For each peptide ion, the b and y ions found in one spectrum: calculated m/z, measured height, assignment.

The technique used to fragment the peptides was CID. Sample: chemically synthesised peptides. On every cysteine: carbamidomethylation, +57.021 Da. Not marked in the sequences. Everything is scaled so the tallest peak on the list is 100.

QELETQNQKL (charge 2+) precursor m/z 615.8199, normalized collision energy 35
258.108 14 b2
260.197 25 y2
366.206 1 y6²⁺
371.193 24 b3
388.255 9 y3
430.727 6 y7²⁺
487.269 24 y8²⁺
500.235 13 b4
502.298 48 y4
550.273 5 b9²⁺
551.791 2 y9²⁺
601.283 9 b5
630.357 22 y5
729.341 9 b6
731.405 100 y6
843.384 10 b7
860.447 34 y7
971.443 13 b8
973.531 35 y8
1099.538 1 b9
1102.574 1 y9

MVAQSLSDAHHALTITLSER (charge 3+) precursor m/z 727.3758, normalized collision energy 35
231.116 8 b2
302.153 5 b3
303.166 1 y5²⁺
304.162 2 y2
391.194 3 y3
410.232 2 y7²⁺
430.212 3 b4
502.293 3 y9²⁺
504.278 6 y4
517.244 3 b5
520.745 3 b10²⁺
570.822 6 y10²⁺
589.275 3 b11²⁺
605.325 18 y5
624.793 23 b12²⁺
630.328 5 b6
639.352 18 y11²⁺
674.870 19 y12²⁺
681.335 21 b13²⁺
717.360 16 b7
718.409 64 y6
731.859 1 b14²⁺
732.384 4 y13²⁺
775.900 61 y14²⁺
788.401 12 b15²⁺
819.457 25 y7
832.387 52 b8
832.442 52 y15²⁺
838.925 5 b16²⁺
875.958 100 y16²⁺
895.467 8 b17²⁺
903.424 6 b9
932.541 18 y8
938.983 1 b18²⁺
1003.504 8 b19²⁺
1003.578 8 y9
1040.483 4 b10
1140.637 4 y10
1177.542 1 b11
1248.579 1 b12
1277.696 1 y11
1348.733 1 y12
1361.663 1 b13
1462.711 1 b14

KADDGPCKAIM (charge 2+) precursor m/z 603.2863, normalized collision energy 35
200.139 1 b2
244.111 1 b5²⁺
263.142 7 y2
292.637 1 b6²⁺
315.166 8 b3
334.180 1 y3
360.183 1 y6²⁺
372.653 1 b7²⁺
388.693 1 y7²⁺
430.193 36 b4
436.700 5 b8²⁺
446.207 1 y8²⁺
462.274 5 y4
472.219 30 b9²⁺
487.215 3 b5
503.720 2 y9²⁺
528.761 100 b10²⁺
539.239 6 y10²⁺
584.267 4 b6
622.305 1 y5
719.358 3 y6
744.298 16 b7
776.379 40 y7
872.393 19 b8
891.406 9 y8
943.430 11 b9
1006.433 6 y9
1056.514 3 b10
1077.470 8 y10

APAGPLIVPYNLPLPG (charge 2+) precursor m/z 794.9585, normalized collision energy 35
240.134 1 b3
286.176 2 y3
383.229 23 y4
394.208 1 b5
496.313 7 y5
507.293 3 b6
610.356 5 y6
620.377 42 b7
719.445 84 b8
773.419 35 y7
816.498 3 b9
870.472 65 y8
969.540 39 y9
979.561 6 b10
1082.625 3 y10
1093.604 13 b11
1195.708 1 y11
1206.688 95 b12
1292.761 1 y12
1303.741 3 b13
1349.783 4 y13
1416.825 100 b14
1420.820 1 y14

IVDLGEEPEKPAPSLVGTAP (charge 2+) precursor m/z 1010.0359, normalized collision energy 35
328.187 1 b3
345.177 2 y4
441.271 1 b4
444.245 2 y5
498.292 1 b5
519.303 1 y11²⁺
555.787 1 b10²⁺
557.329 1 y6
583.824 1 y12²⁺
604.314 1 b11²⁺
627.335 4 b6
632.351 1 y13²⁺
639.832 1 b12²⁺
644.361 1 y7
696.872 1 y14²⁺
731.875 1 b14²⁺
741.414 24 y8
756.377 20 b7
761.393 2 y15²⁺
788.417 4 b15²⁺
789.904 1 y16²⁺
812.451 1 y9
846.446 4 y17²⁺
853.430 1 b8
866.462 3 b17²⁺
909.504 16 y10
916.986 22 b18²⁺
952.504 100 b19²⁺
953.494 5 y19²⁺
982.473 9 b9
1037.599 4 y11
1110.568 13 b10
1166.642 1 y12
1207.620 1 b11
1263.694 25 y13
1278.658 42 b12
1375.710 1 b13
1392.737 6 y14
1462.742 3 b14
1521.780 1 y15
1575.826 11 b15
1578.801 1 y16
1674.895 29 b16
1691.885 1 y17
1731.916 1 b17
1806.912 1 y18
1832.964 2 b18
1904.001 1 b19

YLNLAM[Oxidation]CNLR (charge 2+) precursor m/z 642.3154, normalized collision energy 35
277.155 13 b2
288.203 5 y2
355.160 2 y5²⁺
390.678 2 y6²⁺
391.198 37 b3
402.246 6 y3
447.220 2 y7²⁺
504.242 63 y8²⁺
504.282 63 b4
560.784 9 y9²⁺
562.277 25 y4
575.319 15 b5
709.312 54 y5
722.354 8 b6
780.349 100 y6
882.385 2 b7
893.433 33 y7
996.428 3 b8
1007.476 46 y8
1109.512 8 b9
1120.560 1 y9

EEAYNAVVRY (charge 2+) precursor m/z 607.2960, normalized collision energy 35
182.081 8 y1
259.092 5 b2
304.182 1 y5²⁺
330.130 5 b3
338.182 100 y2
361.203 1 y6²⁺
437.251 74 y3
442.735 9 y7²⁺
478.253 7 y8²⁺
493.193 7 b4
516.759 84 b9²⁺
536.319 75 y4
678.273 6 b6
721.399 54 y6
777.341 8 b7
876.410 15 b8
884.462 19 y7
955.500 21 y8
1032.511 7 b9
1084.542 1 y9

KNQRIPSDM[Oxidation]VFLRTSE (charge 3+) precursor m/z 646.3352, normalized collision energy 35
186.106 1 b3²⁺
235.092 1 y2
243.145 1 b2
264.156 1 b4²⁺
303.166 1 y5²⁺
320.698 1 b5²⁺
336.140 1 y3
369.224 1 b6²⁺
371.204 1 b3
376.701 2 y6²⁺
412.741 2 b7²⁺
426.235 1 y7²⁺
470.254 40 b8²⁺
492.241 7 y4
527.305 5 b4
543.772 8 b9²⁺
557.266 2 y9²⁺
593.306 6 b10²⁺
605.325 15 y5
640.389 4 b5
649.308 1 y11²⁺
666.840 2 b11²⁺
705.850 4 y12²⁺
723.382 3 b12²⁺
737.442 2 b6
752.394 33 y6
783.901 8 y13²⁺
801.433 3 b13²⁺
824.474 2 b7
847.930 18 y14²⁺
851.462 12 y7
895.473 10 b15²⁺
904.952 100 y15²⁺
939.501 3 b8
998.498 18 y8
1086.536 1 b9
1113.525 1 y9
1185.604 1 b10
1200.557 1 y10
1297.609 1 y11
1410.693 1 y12

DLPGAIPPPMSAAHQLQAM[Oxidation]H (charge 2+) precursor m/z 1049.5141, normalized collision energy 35
303.112 1 y2
326.171 1 b3
374.149 1 y3
383.193 1 b4
454.230 5 b5
502.208 1 y4
567.314 8 b6
615.292 2 y5
664.366 1 b7
669.308 3 y12²⁺
678.342 1 b14²⁺
717.834 3 y13²⁺
742.372 1 b15²⁺
743.350 1 y6
761.419 1 b8
766.361 100 y14²⁺
822.903 3 y15²⁺
858.421 2 y16²⁺
862.943 1 b17²⁺
880.409 2 y7
886.932 1 y17²⁺
898.462 1 b18²⁺
935.459 35 y18²⁺
951.447 1 y8
971.979 3 b19²⁺
989.512 1 b10
992.001 14 y19²⁺
1022.484 1 y9
1076.544 1 b11
1109.516 2 y10
1147.582 1 b12
1218.619 1 b13
1240.556 1 y11
1337.609 3 y12
1355.678 1 b14
1434.662 6 y13
1483.736 1 b15
1531.714 69 y14
1596.820 1 b16
1644.798 1 y15
1715.836 1 y16
1724.879 1 b17
1772.857 1 y17
1795.916 1 b18
1869.910 1 y18
1942.951 1 b19

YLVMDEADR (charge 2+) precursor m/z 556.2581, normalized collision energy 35
175.119 1 y1
277.155 48 b2
290.146 2 y2
303.130 1 y5²⁺
361.183 3 y3
368.650 1 y6²⁺
376.223 20 b3
418.184 4 y7²⁺
474.726 1 y8²⁺
490.226 6 y4
507.264 6 b4
605.253 24 y5
622.291 4 b5
736.293 61 y6
751.333 1 b6
822.370 1 b7
835.361 100 y7
937.397 2 b8
948.445 2 y8

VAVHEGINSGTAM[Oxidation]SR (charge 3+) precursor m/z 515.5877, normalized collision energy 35
171.113 12 b2
175.119 2 y1
204.124 1 b4²⁺
205.097 1 y3²⁺
240.615 9 y4²⁺
262.151 16 y2
270.181 3 b3
291.139 9 y5²⁺
297.156 1 b6²⁺
319.650 7 y6²⁺
353.698 5 b7²⁺
363.166 17 y7²⁺
407.240 10 b4
409.186 40 y3
410.719 56 b8²⁺
420.187 43 y8²⁺
454.235 46 b9²⁺
476.729 14 y9²⁺
480.223 81 y4
482.746 52 b10²⁺
533.270 41 b11²⁺
536.283 9 b5
568.788 16 b12²⁺
569.761 4 y11²⁺
581.271 47 y5
593.304 8 b6
638.291 50 y12²⁺
638.293 50 y6
642.306 17 b13²⁺
685.822 3 b14²⁺
687.825 18 y13²⁺
706.388 100 b7
723.344 9 y14²⁺
725.325 21 y7
820.431 41 b8
839.368 4 y8
907.463 14 b9
952.452 1 y9
964.485 4 b10
1065.532 2 b11
1136.569 1 b12

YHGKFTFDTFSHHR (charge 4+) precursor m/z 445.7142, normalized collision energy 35
150.417 1 y3³⁺
151.068 1 b2²⁺
156.593 2 y2²⁺
175.119 22 y1
179.428 1 y4³⁺
225.122 11 y3²⁺
228.451 7 y5³⁺
243.627 2 b4²⁺
245.459 1 b6³⁺
262.133 1 y6³⁺
268.638 7 y4²⁺
294.482 5 b7³⁺
300.475 2 y7³⁺
301.130 68 b2
312.178 26 y2
317.161 6 b5²⁺
342.172 6 y5²⁺
349.498 4 y8³⁺
358.151 7 b3
366.507 3 b9³⁺
367.685 7 b6²⁺
383.181 2 y9³⁺
392.696 55 y6²⁺
432.204 52 y10³⁺
441.219 1 b7²⁺
449.237 4 y3
450.210 11 y7²⁺
486.246 6 b4
490.226 9 b12³⁺
493.909 100 y12³⁺
498.732 12 b8²⁺
523.744 57 y8²⁺
536.269 35 y4
549.256 7 b9²⁺
574.268 33 y9²⁺
622.790 5 b10²⁺
633.314 6 b5
647.802 46 y10²⁺
666.306 4 b11²⁺
683.337 4 y5
711.849 3 y11²⁺
734.836 13 b12²⁺
740.360 3 y12²⁺
784.385 2 y6
803.365 1 b13²⁺
881.430 1 b7
899.412 2 y7
996.457 1 b8
1046.480 1 y8
1097.505 1 b9
1147.528 1 y9
1244.573 1 b10
1331.605 1 b11